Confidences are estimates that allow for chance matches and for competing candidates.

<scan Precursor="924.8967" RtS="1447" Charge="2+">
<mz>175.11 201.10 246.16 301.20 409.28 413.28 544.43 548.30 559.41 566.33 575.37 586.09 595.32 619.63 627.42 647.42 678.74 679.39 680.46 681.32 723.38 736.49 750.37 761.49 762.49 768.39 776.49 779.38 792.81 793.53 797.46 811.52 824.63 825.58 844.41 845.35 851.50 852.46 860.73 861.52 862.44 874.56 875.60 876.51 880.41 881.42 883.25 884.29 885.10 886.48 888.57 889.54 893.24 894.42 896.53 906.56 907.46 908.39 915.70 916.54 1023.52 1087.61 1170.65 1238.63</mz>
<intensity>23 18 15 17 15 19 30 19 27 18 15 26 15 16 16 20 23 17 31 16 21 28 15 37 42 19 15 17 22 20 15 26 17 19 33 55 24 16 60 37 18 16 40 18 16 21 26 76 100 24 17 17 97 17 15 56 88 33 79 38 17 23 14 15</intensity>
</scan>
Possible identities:
1. AEIDGEM(ox)GDSHM(ox)GLQAR (0.99)
Modifications: oxidation on M7 and oxidation on M12 | Elemental formula: C72H117N23O30S2 | Calculated monoisotopic mass: 1847.7778 Da | Mass error: +0.6 ppm | Matched intensity: 16% | Cleavages seen: 8 of 16 | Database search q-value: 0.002
Matched peaks: 175.11 is y1 | 201.10 is b2 | 246.16 is y2 | 544.43 is y5 | 762.49 is b7 | 768.39 is y14++ | 811.52 is y7-NH3 | 889.54 is y16++ | 915.70 is y8 | 1087.61 is y10

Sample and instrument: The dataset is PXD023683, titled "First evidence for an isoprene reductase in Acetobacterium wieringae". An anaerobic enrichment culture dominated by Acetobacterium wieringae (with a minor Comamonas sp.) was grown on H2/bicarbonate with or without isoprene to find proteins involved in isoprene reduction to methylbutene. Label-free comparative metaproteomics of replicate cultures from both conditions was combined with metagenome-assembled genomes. Sample conditions: organism: enrichment culture (Acetobacterium wieringae and Comamonas sp.); material: cells; medium: H2/bicarbonate minimal medium; treatment: no isoprene; time: 10 days. Proteolysis: trypsin. Measured on Orbitrap Fusion Lumos (HCD). Fragment tolerance: 0.5 m/z.